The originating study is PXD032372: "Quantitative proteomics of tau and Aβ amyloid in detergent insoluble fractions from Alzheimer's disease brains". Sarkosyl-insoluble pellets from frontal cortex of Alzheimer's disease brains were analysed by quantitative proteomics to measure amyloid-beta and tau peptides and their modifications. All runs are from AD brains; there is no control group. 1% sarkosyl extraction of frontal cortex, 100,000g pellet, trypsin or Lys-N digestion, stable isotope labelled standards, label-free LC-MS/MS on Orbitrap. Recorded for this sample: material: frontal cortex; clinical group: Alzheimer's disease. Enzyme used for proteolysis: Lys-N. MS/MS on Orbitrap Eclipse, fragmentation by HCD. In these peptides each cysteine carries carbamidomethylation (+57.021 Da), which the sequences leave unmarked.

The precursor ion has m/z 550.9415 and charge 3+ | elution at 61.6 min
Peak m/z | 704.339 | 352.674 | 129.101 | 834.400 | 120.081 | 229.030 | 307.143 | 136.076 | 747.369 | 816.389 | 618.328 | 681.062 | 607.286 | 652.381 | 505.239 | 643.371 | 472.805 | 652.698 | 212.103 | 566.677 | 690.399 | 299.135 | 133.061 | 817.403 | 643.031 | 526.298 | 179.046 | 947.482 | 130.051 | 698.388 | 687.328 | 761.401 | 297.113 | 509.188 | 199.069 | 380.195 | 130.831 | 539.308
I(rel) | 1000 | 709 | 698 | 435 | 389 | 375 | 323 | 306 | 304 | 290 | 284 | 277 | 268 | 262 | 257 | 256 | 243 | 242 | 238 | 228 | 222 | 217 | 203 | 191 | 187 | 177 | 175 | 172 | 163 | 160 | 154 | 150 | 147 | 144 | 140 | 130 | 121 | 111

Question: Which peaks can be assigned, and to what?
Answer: 120.081 = immonium F, 179.046 = y1, 212.103 = internal-PN, 299.135 = internal-PNS, 307.143 = y2, 352.674 = y6^2, 505.239 = b4, 526.298 = internal-PNSVK, 607.286 = y5, 618.328 = b5, 704.339 = y6, 747.369 = b6, 816.389 = b7-H2O, 834.400 = b7, 947.482 = b8

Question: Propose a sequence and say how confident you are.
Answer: KNDFIESLPNSVKC (confidence 99%)

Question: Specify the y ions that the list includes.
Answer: y1, y2, y5 and y6.

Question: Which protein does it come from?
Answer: Nucleosome assembly protein 1-like 5 (NAP1L5, Q96NT1), residues 66 to 79.

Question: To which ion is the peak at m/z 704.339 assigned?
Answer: m/z: 704.339 | Ion: y6 | Description: the last 6 residues (PNSVKC), charge 1+

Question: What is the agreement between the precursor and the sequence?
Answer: The calculated m/z equals 550.9434; accordingly, the error equals -3.4 ppm.